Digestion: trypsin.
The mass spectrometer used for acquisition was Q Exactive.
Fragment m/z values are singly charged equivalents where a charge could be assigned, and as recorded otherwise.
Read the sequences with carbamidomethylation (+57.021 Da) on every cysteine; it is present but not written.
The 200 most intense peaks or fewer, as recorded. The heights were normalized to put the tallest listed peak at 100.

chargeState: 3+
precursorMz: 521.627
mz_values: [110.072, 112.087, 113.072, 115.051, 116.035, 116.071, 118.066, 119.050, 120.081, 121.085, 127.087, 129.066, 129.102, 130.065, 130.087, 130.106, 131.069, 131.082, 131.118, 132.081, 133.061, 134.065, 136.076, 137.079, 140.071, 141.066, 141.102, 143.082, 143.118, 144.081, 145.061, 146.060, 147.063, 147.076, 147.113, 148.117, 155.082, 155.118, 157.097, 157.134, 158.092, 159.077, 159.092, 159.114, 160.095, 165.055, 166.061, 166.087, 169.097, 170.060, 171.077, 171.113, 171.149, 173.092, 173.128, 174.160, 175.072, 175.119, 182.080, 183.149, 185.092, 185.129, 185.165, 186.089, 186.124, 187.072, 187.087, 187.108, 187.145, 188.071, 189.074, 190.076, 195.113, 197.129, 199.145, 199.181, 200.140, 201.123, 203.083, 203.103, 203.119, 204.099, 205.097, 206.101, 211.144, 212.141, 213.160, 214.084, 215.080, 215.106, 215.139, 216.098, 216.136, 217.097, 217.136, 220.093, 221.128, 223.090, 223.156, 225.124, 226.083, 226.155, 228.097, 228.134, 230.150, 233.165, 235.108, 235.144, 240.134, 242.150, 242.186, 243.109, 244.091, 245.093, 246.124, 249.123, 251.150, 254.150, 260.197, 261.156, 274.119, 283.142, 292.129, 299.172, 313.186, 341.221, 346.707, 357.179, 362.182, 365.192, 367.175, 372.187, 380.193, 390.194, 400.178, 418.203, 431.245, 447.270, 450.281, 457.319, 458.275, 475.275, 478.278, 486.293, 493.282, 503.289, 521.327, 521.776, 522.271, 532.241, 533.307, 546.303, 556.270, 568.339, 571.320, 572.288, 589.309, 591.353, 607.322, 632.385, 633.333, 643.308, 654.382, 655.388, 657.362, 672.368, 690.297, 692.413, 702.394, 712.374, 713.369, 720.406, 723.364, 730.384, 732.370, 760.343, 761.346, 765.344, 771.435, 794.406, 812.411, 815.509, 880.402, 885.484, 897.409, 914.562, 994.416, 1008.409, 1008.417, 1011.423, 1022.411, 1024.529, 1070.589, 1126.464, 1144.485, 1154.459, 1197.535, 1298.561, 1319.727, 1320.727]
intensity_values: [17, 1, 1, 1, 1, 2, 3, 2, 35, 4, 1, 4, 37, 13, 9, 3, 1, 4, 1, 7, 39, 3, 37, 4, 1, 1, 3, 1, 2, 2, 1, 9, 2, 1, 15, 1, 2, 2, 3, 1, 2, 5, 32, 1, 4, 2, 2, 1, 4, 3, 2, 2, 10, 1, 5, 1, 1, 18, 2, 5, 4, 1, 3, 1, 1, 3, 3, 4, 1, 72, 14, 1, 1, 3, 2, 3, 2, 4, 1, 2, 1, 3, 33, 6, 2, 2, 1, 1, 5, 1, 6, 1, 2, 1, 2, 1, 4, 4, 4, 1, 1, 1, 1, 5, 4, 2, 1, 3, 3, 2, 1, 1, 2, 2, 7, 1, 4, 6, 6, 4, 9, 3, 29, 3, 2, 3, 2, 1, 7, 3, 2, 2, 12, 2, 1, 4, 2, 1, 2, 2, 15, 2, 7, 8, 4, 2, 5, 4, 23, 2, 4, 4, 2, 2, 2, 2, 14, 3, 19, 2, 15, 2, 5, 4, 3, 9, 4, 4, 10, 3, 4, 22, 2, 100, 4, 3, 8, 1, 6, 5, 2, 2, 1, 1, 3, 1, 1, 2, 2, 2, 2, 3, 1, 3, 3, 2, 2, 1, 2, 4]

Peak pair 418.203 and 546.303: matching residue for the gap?
The gap amounts to 128.100; the matching residue is lysine (K) at residue mass 128.095.

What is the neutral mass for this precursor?
The neutral mass is 1561.859 Da, from (m/z − 1.00728) × 3.

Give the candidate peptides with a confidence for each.
1. ELHINLIPSKQDR	99%

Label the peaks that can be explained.
175.119 = y1, 418.203 = y3, 546.303 = y4, 633.333 = y5, 730.384 = y6, 1070.589 = y9, 1320.727 = y11, 380.193 = b3, 493.282 = b4, 607.322 = b5, 720.406 = b6, 158.092 = y1-NH3, 712.374 = y6-H2O, 357.179 = y6-NH3^2+, 225.124 = b2-H2O, 362.182 = b3-H2O, 589.309 = b5-H2O, 702.394 = b6-H2O, 215.139 = a2, 692.413 = a6, 313.186 = internal PSK, 341.221 = internal INL, 365.192 = internal HIN, 372.187 = internal KQD, 478.278 = internal LHIN, 556.270 = internal PSKQD, 110.072 = imm(H), 112.087 = imm(R-NH3)